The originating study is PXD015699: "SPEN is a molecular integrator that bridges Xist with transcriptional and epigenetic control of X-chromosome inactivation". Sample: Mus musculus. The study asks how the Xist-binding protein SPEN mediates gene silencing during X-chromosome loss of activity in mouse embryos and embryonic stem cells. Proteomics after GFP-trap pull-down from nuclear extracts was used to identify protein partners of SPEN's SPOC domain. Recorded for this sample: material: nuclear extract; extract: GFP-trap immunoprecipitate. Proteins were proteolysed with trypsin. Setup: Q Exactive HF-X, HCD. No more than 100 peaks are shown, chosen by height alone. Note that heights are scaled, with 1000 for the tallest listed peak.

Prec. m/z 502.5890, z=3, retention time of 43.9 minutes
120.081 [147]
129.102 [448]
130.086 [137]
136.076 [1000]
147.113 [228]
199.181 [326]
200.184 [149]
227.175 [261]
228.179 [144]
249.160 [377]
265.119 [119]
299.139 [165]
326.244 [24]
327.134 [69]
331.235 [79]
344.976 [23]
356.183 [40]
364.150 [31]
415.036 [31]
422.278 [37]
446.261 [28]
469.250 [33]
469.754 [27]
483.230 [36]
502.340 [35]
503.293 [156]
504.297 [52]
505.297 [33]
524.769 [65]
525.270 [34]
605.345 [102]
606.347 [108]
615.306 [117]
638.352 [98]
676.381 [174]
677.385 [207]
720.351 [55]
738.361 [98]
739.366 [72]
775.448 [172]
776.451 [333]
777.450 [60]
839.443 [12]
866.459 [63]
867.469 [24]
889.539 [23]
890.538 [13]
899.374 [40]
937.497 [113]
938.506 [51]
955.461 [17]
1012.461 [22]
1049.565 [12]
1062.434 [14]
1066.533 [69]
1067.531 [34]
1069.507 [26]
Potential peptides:
- LYYEAKEYDLAK (confidence 99%)
Mods: none; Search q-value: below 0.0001; Protein match: E3 SUMO-protein ligase RanBP2 (Ranbp2, Q9ERU9); Protein's organism: Mus musculus; Precursor neutral mass: 1504.745 Da
Fragment matches: {"129.10": "y1-H2O", "130.09": "y1-NH3", "136.08": "imm(Y)", "147.11": "y1", "249.16": "a2", "299.14": "int(YY-CO)", "327.13": "int(YY)", "331.24": "y3", "356.18": "y9+++", "364.15": "int(YEA)", "446.26": "y4", "469.25": "y8++", "469.75": "y8++ isotope", "524.77": "y9-H2O++", "525.27": "y9-H2O++ isotope", "615.31": "y10++", "720.35": "y6-H2O", "738.36": "y6", "739.37": "y6 isotope", "866.46": "y7", "867.47": "y7 isotope", "937.50": "y8", "938.51": "y8 isotope", "1066.53": "y9", "1067.53": "y9 isotope"}